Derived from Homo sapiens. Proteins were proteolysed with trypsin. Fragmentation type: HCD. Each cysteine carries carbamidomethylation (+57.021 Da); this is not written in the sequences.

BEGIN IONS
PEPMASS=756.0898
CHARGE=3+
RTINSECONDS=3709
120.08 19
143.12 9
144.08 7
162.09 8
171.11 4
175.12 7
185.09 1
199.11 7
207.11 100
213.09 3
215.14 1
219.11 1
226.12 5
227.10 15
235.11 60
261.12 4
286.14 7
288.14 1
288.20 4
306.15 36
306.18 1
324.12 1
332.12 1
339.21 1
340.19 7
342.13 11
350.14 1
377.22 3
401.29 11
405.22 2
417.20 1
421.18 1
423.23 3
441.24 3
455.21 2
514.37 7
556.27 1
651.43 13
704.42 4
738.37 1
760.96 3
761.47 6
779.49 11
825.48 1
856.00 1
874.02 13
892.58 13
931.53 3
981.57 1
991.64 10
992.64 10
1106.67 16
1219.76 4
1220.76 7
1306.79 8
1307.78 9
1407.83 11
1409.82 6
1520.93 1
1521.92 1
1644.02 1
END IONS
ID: SFAVDPQ[Deamidated]ITSLDVLQHILIR
Chance of being right: 99%
Chemical formula: C103H168N26O31
Monoisotopic mass: 2265.2369 Da
Matched intensity: 88%
Backbone bonds with an ion: 17 of 19
From protein: TBC1 domain family member 25 (TBC1D25, Q3MII6)
Observed mass: 2265.248 Da
Residues whose order the peaks leave open: S1-F2, P6-Q7
Peak identities:
F immonium: 120.08
internal AV-CO: 143.12
internal AV: 171.11
y1: 175.12
internal DP-CO: 185.09
internal PQ[Deamidated]-CO: 199.11
a2: 207.11
internal DP: 213.09
internal IT: 215.14
internal FA: 219.11
internal PQ[Deamidated]: 227.10
b2: 235.11
internal AVD: 286.14
b3-H2O: 288.14
y2: 288.20
b3: 306.15
internal PQ[Deamidated]I: 340.19
internal DPQ[Deamidated]: 342.13
a4: 377.22
y3: 401.29
b4: 405.22
internal TSLD: 417.20
internal PQ[Deamidated]IT: 441.24
internal DPQ[Deamidated]I: 455.21
y4: 514.37
y5: 651.43
y12++: 704.42
y13++: 760.96
y13++ 13C: 761.47
y6: 779.49
y15++: 874.02
y7: 892.58
y16++: 931.53
y8: 991.64
y8 13C: 992.64
y9: 1106.67
y10: 1219.76
y11: 1306.79
y12: 1407.83
y13: 1520.93
y13 13C: 1521.92